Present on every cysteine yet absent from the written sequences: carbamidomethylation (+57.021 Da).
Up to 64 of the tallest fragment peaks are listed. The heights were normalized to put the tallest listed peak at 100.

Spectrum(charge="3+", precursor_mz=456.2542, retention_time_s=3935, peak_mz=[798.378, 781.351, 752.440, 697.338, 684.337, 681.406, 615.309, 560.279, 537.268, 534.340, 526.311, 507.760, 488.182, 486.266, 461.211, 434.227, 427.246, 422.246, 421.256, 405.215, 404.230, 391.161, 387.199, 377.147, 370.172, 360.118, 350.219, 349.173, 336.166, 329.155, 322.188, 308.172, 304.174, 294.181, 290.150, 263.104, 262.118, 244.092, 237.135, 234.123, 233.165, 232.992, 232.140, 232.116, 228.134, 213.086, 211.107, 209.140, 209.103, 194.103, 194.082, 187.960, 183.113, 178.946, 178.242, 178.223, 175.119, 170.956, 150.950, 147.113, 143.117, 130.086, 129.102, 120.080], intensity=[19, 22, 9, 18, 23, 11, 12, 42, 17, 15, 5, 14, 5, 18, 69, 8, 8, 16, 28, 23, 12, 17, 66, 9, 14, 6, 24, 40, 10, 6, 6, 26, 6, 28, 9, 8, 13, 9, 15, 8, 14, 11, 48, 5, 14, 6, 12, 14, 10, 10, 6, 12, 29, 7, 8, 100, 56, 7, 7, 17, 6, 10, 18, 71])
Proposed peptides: {"IVHALFAEVPDR": "very high"}
Formula: C63H99N17O17; Monoisotopic mass: 1365.7405 Da; Intensity explained: 30%; Neutral mass: 1365.741 Da; Specificity: one end was not made by the enzyme; Residues whose order the peaks leave open: I1-H3, P10-D11
Interpreted peaks: 120.080 is F immonium; 175.119 is y(1); 194.103 is y(3)(2+); 308.172 is int VHA; 322.188 is int HAL; 350.219 is b(3); 370.172 is y(3)-NH3; 387.199 is y(3); 421.256 is b(4); 486.266 is y(4); 534.340 is b(5); 615.309 is y(5); 681.406 is b(6); 752.440 is b(7)

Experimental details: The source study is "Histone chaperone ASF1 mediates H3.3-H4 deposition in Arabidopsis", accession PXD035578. The sample derives from Arabidopsis thaliana. The study asks whether the Arabidopsis histone chaperone ASF1 works with the HIRA (H3.3) or CAF-1 (H3.1) deposition pathway. Immunoprecipitation-mass spectrometry of tagged ASF1A and ASF1B from inflorescences identified interacting proteins, alongside genetic, chromatin and transcriptomic analyses of asf1 mutants. Recorded for this sample: strain: Col-0; method: IP-MS, 140 min gradient, Orbitrap. Cleaved with trypsin. Ions fragmented via HCD.